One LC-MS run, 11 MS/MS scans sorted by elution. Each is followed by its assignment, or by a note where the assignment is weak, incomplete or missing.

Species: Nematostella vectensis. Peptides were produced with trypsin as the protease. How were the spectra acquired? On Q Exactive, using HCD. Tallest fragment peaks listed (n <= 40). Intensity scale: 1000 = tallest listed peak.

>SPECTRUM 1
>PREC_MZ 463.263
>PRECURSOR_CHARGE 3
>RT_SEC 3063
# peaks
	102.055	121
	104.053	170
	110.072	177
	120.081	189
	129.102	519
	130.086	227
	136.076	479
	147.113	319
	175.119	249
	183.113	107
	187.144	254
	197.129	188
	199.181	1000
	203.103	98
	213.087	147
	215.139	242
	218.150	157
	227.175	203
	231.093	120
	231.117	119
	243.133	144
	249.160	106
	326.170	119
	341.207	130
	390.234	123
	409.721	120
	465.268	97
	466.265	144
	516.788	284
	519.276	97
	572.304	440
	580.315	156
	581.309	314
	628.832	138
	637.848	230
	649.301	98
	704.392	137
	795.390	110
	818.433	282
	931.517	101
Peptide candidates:
#1 LLETINK(cam)ETAAK 75%
Interpreted peaks: 199.181 is a(2) | 129.102 is y(1)-H2O | 572.304 is y(10)-H2O²⁺ | 147.113 is y(1) | 581.309 is y(10)²⁺ | 516.788 is y(9)²⁺ | 818.433 is y(7) | 187.144 is internal TI-CO | 215.139 is internal TI | 637.848 is y(11)²⁺ | 130.086 is y(1)-NH3 | 227.175 is b(2) | 197.129 is internal TI-H2O | 218.150 is y(2) | 243.133 is internal LE | 466.265 is y(8)²⁺ | 704.392 is y(6) | 390.234 is y(4) | 102.055 is imm E | 409.721 is y(7)²⁺ | 931.517 is y(8) | 519.276 is y(5)

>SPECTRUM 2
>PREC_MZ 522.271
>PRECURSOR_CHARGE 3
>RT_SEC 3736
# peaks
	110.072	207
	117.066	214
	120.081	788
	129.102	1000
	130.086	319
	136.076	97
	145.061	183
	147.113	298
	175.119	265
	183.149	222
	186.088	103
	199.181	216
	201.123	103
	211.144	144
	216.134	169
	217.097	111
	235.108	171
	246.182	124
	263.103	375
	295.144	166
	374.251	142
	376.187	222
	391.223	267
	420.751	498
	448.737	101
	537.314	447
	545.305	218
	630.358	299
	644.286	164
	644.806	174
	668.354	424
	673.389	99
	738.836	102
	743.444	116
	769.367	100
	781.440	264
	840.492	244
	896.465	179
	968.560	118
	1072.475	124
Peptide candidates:
#1 LDDDHVILC(cam)HVVK picked at isotope +2 50%
Interpreted peaks: 129.102 is y(1)-H2O | 130.086 is y(1)-NH3 | 147.113 is y(1) | 110.072 is imm H | 246.182 is y(2) | 201.123 is a(2)

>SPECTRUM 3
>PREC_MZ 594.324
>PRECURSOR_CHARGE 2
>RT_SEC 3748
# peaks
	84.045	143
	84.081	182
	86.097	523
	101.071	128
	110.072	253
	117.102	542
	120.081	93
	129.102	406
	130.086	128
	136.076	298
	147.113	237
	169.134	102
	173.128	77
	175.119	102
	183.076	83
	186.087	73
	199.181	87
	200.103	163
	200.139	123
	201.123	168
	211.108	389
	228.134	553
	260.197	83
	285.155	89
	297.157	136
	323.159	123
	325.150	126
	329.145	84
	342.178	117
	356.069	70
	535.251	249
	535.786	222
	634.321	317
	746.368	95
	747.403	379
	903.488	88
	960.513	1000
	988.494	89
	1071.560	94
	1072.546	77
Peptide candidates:
#1 VQGGVIVAN(-nh3)GYK 70%
Interpreted peaks: 960.513 is y(10) | 228.134 is b(2) | 86.097 is imm L/I | 129.102 is y(1)-H2O | 211.108 is b(2)-NH3 | 747.403 is y(7) | 634.321 is y(6) | 136.076 is imm Y | 535.251 is y(5) | 147.113 is y(1) | 84.081 is imm K-NH3 | 84.045 is imm Q-NH3 | 101.071 is imm Q | 130.086 is y(1)-NH3 | 325.150 is b(4)-NH3 | 200.139 is a(2) | 342.178 is b(4) | 285.155 is b(3) | 903.488 is y(9) | 186.087 is internal QG

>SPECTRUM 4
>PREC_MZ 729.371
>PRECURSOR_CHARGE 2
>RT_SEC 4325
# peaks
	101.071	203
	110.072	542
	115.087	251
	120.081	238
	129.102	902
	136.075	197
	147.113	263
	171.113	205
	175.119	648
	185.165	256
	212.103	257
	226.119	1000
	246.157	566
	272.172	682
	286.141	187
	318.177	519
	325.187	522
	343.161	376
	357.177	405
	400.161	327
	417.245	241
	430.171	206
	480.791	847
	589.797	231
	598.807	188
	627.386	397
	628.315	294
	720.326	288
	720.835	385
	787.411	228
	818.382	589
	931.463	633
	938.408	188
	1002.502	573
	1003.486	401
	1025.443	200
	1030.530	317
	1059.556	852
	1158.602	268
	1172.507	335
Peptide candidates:
#1 SNPQVISLC(cam)PDAR picked at isotope +1 90%
Interpreted peaks: 175.119 is y(1) | 931.463 is y(8) | 818.382 is y(7) | 246.157 is y(2) | 325.187 is internal PQV | 357.177 is y(6)-H2O²⁺ | 1030.530 is y(9) | 628.315 is y(11)²⁺ | 1158.602 is y(10) | 101.071 is imm Q

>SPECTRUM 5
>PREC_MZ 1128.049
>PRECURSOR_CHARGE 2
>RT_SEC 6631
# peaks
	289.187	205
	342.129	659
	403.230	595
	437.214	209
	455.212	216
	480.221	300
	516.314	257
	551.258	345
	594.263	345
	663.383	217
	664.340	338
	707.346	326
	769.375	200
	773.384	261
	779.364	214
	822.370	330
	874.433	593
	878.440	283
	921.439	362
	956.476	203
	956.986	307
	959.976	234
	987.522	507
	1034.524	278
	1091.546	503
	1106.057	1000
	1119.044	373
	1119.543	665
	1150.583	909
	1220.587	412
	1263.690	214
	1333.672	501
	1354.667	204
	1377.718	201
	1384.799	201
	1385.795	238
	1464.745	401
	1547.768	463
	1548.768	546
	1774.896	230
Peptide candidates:
#1 DGYPEDLSNIYLTNGGGEAIR picked at isotope +1 90%
Interpreted peaks: 1150.583 is y(11) | 342.129 is internal PED | 874.433 is y(9) | 987.522 is y(10) | 1464.745 is y(14) | 773.384 is y(8) | 959.976 is y(18)²⁺ | 455.212 is internal PEDL | 1263.690 is y(12) | 1377.718 is y(13)

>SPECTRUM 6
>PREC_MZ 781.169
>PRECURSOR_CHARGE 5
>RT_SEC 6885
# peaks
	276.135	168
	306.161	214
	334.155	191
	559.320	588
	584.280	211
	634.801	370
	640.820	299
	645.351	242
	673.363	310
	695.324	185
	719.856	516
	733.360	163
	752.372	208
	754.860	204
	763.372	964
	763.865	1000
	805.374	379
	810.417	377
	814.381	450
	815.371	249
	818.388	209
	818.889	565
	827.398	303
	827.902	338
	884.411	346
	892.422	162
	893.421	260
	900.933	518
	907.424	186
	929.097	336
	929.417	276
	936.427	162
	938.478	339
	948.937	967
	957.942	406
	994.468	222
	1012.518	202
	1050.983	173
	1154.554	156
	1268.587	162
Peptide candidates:
#1 DIANRYPHAELMDTWTWFQSGINTDGAHNPVTSR picked at isotope +1 99%
Interpreted peaks: 948.937 is b(16)-H2O²⁺ | 763.372 is y(15)²⁺ | 559.320 is y(5) | 818.889 is y(16)-NH3²⁺ | 900.933 is y(17)²⁺ | 719.856 is y(14)²⁺ | 814.381 is b(14)²⁺ | 957.942 is b(16)²⁺ | 805.374 is b(14)-H2O²⁺ | 810.417 is y(7) | 634.801 is y(12)²⁺ | 938.478 is y(9) | 827.902 is y(16)²⁺ 13C | 673.363 is y(6) | 827.398 is y(16)²⁺ | 640.820 is b(11)²⁺ | 306.161 is internal WF-CO | 584.280 is b(10)²⁺ | 818.388 is y(16)-H2O²⁺ | 334.155 is internal WF | 907.424 is b(15)²⁺ | 1050.983 is b(17)²⁺ | 276.135 is internal FQ | 733.360 is b(6) | 1268.587 is y(12) | 892.422 is y(17)-NH3²⁺ | 1154.554 is y(11)

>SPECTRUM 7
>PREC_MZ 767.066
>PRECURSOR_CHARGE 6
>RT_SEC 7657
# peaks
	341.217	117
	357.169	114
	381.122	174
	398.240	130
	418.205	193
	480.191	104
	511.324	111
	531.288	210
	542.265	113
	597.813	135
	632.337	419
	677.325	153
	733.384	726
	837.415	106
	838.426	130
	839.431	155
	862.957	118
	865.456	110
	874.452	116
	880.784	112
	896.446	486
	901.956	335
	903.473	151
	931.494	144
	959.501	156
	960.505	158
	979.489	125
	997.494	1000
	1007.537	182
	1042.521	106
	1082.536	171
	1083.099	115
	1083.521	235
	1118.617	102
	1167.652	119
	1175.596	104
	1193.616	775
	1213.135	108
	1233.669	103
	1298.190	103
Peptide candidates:
#1 GILNLVQISPRTKHENSVFTVMENTLVGYC(cam)PVTYTTLNER picked at isotope +3 70%
#2 GILNLVQISPRTKHEN(deam)SVFTVMENTLVGYC(cam)PVTYTTLNER picked at isotope +2 10%
A deamidated peptide is hard to tell from a heavier isotope of the unmodified one.
Interpreted peaks, taking the likeliest candidate: 997.494 is y(8) | 1193.616 is y(10) | 733.384 is y(6) | 896.446 is y(7) | 632.337 is y(5) | 531.288 is y(4) | 418.205 is y(3) | 381.122 is internal GYC(cam) | 677.325 is y(11)²⁺ | 903.473 is b(24)³⁺ | 398.240 is b(4) | 979.489 is y(8)-H2O | 1167.652 is b(21)²⁺ | 341.217 is internal ILN | 511.324 is b(5) | 865.456 is b(23)³⁺ | 1175.596 is y(10)-H2O | 480.191 is internal VGYC(cam)

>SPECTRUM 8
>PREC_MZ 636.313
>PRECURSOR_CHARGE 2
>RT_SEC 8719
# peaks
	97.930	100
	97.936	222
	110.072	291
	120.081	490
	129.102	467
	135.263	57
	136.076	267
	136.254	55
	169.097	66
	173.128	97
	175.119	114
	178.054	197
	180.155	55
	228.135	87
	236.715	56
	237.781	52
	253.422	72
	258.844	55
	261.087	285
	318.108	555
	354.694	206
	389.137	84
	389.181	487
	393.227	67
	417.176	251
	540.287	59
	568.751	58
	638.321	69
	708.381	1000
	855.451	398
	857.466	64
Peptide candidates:
#1 YN(-nh3)GVFPAFFAR 70%
Interpreted peaks: 708.381 is y(6) | 318.108 is b(3) | 120.081 is imm F | 389.181 is a(4) | 855.451 is y(7) | 261.087 is b(2) | 136.076 is imm Y | 417.176 is b(4) | 354.694 is y(6)²⁺ | 175.119 is y(1) | 393.227 is y(3) | 169.097 is internal PA | 540.287 is y(4)

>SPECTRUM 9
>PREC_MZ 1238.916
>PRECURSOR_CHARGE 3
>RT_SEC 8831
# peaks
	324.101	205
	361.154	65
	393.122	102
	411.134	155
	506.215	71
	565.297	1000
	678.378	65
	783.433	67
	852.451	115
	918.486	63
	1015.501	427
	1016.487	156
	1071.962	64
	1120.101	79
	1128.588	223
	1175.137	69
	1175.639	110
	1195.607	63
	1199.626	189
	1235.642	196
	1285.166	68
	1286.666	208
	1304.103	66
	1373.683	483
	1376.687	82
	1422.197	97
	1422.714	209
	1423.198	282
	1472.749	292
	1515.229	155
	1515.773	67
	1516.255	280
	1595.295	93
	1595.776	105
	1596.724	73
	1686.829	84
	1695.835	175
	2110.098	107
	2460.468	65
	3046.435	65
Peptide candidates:
#1 YC(cam)SLC(cam)SVC(cam)DVAC(cam)KPGGIVDVVSSAIYSSLPSFSK picked at isotope +2 90%
Interpreted peaks: 565.297 is y(5) | 1373.683 is y(13) | 1015.501 is y(9) | 1472.749 is y(14) | 1128.588 is y(10) | 1286.666 is y(12) | 324.101 is b(2) | 1199.626 is y(11) | 1515.229 is y(29)²⁺ | 411.134 is b(3) | 852.451 is y(8) | 2110.098 is y(21) | 393.122 is b(3)-H2O | 1422.197 is y(27)²⁺ | 1595.295 is y(30)²⁺ | 1686.829 is y(16) | 506.215 is b(4)-H2O | 678.378 is y(6) | 361.154 is internal C(cam)SL

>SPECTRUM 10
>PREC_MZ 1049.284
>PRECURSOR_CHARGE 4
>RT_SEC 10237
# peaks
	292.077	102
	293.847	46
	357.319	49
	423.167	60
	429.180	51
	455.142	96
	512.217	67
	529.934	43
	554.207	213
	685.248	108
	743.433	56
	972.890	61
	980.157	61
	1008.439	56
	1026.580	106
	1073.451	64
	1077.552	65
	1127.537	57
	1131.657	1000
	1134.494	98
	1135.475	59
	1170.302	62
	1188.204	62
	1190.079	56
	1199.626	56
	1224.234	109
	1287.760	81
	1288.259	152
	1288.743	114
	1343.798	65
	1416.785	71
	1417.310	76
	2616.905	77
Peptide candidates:
#1 MC(cam)YVMPEAMTFEEGAAIPITYLTAHLILFHLGNLGLR picked at isotope +1 90%
Interpreted peaks: 1131.657 is y(20)²⁺ | 554.207 is b(4) | 1288.259 is y(24)²⁺ 13C | 685.248 is b(5) | 1026.580 is y(9) | 292.077 is b(2) | 455.142 is b(3) | 1287.760 is y(24)²⁺ | 1416.785 is y(26)²⁺ | 1170.302 is y(32)³⁺ | 1188.204 is y(21)²⁺ | 423.167 is internal C(cam)YV | 743.433 is y(13)-NH3²⁺ | 429.180 is internal MPEA | 293.847 is y(8)³⁺

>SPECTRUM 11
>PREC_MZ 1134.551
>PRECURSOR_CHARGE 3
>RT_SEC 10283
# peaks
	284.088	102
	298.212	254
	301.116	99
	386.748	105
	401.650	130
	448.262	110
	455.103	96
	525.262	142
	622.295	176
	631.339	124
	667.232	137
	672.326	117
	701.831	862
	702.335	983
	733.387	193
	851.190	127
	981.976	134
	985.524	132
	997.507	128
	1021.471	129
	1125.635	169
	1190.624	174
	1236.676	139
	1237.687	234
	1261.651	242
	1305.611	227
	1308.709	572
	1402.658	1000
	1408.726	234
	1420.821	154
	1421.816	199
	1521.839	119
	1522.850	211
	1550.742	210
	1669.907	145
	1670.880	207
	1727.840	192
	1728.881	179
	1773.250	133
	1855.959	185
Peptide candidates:
#1 FLPQDAITVASMYAPIMFPPC(cam)PVMVFNADR picked at isotope +3 60%
Interpreted peaks: 1402.658 is y(12) | 702.335 is y(12)²⁺ 13C | 701.831 is y(12)²⁺ | 1305.611 is y(11) | 622.295 is y(5) | 525.262 is internal PQDAI | 985.524 is b(9) | 672.326 is b(6) | 301.116 is internal NAD